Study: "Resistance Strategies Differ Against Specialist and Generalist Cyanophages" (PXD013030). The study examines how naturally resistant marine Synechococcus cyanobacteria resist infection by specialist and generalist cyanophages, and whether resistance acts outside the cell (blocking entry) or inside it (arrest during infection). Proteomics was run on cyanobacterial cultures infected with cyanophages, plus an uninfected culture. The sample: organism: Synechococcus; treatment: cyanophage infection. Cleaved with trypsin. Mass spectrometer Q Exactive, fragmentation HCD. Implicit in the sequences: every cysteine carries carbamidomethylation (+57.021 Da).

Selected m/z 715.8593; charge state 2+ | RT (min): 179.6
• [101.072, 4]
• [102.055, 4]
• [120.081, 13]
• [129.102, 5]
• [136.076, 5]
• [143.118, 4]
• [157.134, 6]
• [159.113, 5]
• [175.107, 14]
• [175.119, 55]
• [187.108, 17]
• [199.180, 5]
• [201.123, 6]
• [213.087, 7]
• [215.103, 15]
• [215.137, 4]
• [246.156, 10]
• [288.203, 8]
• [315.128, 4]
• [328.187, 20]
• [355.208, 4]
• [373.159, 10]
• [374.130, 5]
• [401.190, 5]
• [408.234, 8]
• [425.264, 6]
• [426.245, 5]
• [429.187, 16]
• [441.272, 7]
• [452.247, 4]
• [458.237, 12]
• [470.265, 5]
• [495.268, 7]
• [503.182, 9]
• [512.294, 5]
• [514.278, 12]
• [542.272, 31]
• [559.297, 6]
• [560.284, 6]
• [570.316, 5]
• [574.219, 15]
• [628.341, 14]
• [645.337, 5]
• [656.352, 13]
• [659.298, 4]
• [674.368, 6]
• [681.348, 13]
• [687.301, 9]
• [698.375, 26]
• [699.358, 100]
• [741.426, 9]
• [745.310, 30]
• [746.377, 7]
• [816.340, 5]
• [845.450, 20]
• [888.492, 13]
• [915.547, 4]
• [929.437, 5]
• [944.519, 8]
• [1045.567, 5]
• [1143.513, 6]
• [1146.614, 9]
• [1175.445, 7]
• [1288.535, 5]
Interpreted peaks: 175.11 is y2 +VG | 215.10 is b2 +DV | 328.19 is b3 +L | 441.27 is b4 +L | 570.32 is b5 +E | 1143.51 is b10 | 470.27 is y5-H2O | 187.11 is a2 | 102.06 is E immonium
Candidates, best first:
1) DVLLEPEM[+15.9949]EAIVG - fair
2) DVLLEEPM[+15.9949]EAIVG - speculative
The order of two neighbouring residues is in doubt.
Precursor neutral mass: 1429.704 Da